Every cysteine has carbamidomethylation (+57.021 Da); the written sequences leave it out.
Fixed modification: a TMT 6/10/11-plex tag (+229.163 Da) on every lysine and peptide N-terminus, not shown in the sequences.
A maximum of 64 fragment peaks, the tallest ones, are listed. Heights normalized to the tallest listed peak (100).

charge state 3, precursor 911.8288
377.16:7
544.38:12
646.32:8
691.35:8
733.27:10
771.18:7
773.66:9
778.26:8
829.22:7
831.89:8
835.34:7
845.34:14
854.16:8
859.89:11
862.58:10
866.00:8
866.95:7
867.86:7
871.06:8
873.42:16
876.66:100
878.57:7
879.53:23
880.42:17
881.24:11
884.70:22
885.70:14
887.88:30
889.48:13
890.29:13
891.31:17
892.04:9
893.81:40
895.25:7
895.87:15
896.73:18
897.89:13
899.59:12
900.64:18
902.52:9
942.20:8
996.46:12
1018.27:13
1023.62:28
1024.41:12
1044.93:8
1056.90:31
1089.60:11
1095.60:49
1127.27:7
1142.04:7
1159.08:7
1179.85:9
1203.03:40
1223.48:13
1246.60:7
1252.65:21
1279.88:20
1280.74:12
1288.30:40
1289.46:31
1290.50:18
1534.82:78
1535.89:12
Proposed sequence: VSQPTAEQAQAFKNEMQVLR
Conf.: 99%
Not ruled out: none found
Elemental formula: C113[13C]8H199N31[15N]2O36S; Calculated monoisotopic mass: 2732.4685 Da; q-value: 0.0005; Taxon: Homo sapiens; Observed mass: 2732.465 Da
Fragment matches: y17++ = 1095.60 | y19++ = 1203.03 | y13++ = 896.73 | y7 = 889.48 | b18++ = 1223.48 | b3 = 544.38 | y15++ = 996.46 | y10++ = 733.27 | y18+++ = 773.66 | b15++ = 1044.93 | y5 = 646.32 | y8 = 1246.60

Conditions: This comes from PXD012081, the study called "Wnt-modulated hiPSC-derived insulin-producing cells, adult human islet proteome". Species: Homo sapiens. Recorded for this sample: run type: fraction series; material: hiPSC-derived pancreatic endocrine cells and adult pancreatic islets (mixed in TMT pool); extract: basic pH reversed-phase peptide fraction. The enzyme used for digestion was trypsin. Fragmentation by CID; spectra measured on Orbitrap Fusion. Low-resolution MS/MS; allow 0.5 m/z on fragment masses.